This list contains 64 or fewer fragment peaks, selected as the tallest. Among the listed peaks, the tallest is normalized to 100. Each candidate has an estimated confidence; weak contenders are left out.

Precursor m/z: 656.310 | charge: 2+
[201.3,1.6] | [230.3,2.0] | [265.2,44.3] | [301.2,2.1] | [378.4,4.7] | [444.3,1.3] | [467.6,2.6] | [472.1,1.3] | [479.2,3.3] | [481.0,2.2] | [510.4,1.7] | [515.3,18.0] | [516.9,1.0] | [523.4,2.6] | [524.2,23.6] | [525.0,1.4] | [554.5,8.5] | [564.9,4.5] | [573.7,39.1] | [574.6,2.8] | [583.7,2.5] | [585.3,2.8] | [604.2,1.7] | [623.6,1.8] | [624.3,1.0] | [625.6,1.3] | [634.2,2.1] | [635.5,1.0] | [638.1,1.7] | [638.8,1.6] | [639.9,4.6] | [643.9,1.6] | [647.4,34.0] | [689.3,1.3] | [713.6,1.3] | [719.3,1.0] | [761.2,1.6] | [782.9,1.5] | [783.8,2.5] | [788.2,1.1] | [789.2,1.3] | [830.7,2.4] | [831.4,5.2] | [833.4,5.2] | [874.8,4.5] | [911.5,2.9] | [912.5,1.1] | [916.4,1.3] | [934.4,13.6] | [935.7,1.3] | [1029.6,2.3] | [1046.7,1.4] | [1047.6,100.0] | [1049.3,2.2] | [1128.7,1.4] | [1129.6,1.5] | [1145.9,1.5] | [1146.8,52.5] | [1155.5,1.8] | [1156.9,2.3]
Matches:
- (+229.16)-DVC(+57.02)DNTIVM(+15.99): 0.99
Formula: C50[13C]4H91N12[15N]O20S2
Intensity explained: 59%
Cleavages seen: 4 of 8
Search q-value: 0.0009
Species: Paratrimastix pyriformis
Termini: one end was not made by the enzyme
Order not shown by the fragments: D1-N5
Fragment matches:
| m/z | ion |
|---|---|
| 265.2 | y2 |
| 378.4 | y3 |
| 479.2 | y4 |
| 833.4 | b5 |
| 934.4 | b6 |
| 1047.6 | b7 |
| 1146.8 | b8 |
| 1029.6 | b7-H2O |
| 647.4 | precursor-H2O²⁺ |

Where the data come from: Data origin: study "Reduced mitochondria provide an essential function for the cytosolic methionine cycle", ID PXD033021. Species sampled: Paratrimastix pyriformis. enzyme=trypsin. The fragmentation method was CID, and the measurements were made on Orbitrap Fusion. The fragment scans are low resolution (about ±0.5 m/z).